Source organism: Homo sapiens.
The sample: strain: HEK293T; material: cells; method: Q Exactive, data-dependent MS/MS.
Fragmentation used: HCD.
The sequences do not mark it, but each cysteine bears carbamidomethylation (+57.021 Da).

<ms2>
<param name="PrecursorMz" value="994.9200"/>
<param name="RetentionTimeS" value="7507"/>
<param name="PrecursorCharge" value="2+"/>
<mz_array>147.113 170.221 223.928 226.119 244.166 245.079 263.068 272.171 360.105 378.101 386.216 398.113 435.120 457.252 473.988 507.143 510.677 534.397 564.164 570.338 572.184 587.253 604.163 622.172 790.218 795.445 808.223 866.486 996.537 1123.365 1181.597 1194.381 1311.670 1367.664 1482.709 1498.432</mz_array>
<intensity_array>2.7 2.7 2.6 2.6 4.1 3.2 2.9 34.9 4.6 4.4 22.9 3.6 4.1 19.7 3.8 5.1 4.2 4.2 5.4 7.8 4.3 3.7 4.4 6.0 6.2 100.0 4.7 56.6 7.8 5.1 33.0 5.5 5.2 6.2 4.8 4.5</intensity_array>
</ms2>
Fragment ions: 226.119 = internal-PQ, 245.079 = b2, 263.068 = internal-DM(+15.99), 272.171 = y2, 360.105 = b3, 386.216 = y3, 435.120 = internal-DM(+15.99)DG, 457.252 = y4, 507.143 = b4, 570.338 = y5, 604.163 = b5-H2O, 622.172 = b5, 790.218 = b7-H2O, 795.445 = y7, 808.223 = b7, 866.486 = y8, 1123.365 = b9, 1181.597 = y10, 1194.381 = b10, 1367.664 = y12, 1482.709 = y13
Proposed peptide: DEDM(+15.99)DGEWEAPQIANPR, high, 99%
Monoisotopic mass: 1987.8218 Da
Matched intensity: 84%
Backbone bonds with an ion: 11 of 16
Protein match: Calnexin (CANX, P27824)
Location: 343-359
Protein's organism: Homo sapiens
Observed mass: 1987.825 Da